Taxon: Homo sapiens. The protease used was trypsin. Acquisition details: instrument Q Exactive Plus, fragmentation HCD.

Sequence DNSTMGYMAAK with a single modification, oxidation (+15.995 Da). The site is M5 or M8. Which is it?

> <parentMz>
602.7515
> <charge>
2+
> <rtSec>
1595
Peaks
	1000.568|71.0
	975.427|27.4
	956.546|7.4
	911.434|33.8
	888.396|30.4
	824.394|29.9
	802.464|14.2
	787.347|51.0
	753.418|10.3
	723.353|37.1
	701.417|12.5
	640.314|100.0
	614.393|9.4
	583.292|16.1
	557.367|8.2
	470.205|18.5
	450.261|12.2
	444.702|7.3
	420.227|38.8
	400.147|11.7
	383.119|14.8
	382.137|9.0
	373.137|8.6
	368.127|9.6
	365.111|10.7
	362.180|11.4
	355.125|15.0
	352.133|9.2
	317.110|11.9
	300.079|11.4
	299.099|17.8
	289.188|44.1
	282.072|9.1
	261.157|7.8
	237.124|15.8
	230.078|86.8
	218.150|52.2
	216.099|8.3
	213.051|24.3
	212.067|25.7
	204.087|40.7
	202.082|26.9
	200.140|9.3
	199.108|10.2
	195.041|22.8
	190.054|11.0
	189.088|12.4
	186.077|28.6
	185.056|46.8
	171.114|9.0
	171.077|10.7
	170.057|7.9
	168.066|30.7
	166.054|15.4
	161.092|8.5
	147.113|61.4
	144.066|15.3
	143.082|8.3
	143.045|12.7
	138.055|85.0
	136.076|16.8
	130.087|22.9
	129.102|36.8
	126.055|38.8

Evidence: y(4) at 420.227, y(5) at 583.292 and y(6) at 640.314. Fits M5. Does not fit M8. Result: site M5, DNSTM[Oxidation]GYMAAK.

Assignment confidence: 0.99
Labelled peaks: 129.102: y(1)-H2O, 130.087: y(1)-NH3, 136.076: imm Y, 143.082: int. AA, 147.113: y(1), 161.092: int. ST-CO, 171.077: int. ST-H2O, 189.088: int. ST, 200.140: y(2)-H2O, 202.082: a(2), 212.067: b(2)-H2O, 213.051: b(2)-NH3, 218.150: y(2), 230.078: b(2), 289.188: y(3), 299.099: b(3)-H2O, 300.079: b(3)-NH3, 317.110: b(3), 352.133: int. GYM, 368.127: int. M[Oxidation]GY, 400.147: b(4)-H2O, 420.227: y(4), 444.702: y(8) 2+, 583.292: y(5), 640.314: y(6), 723.353: y(7)-CH4SO, 787.347: y(7), 824.394: y(8)-CH4SO, 888.396: y(8), 911.434: y(9)-CH4SO, 975.427: y(9)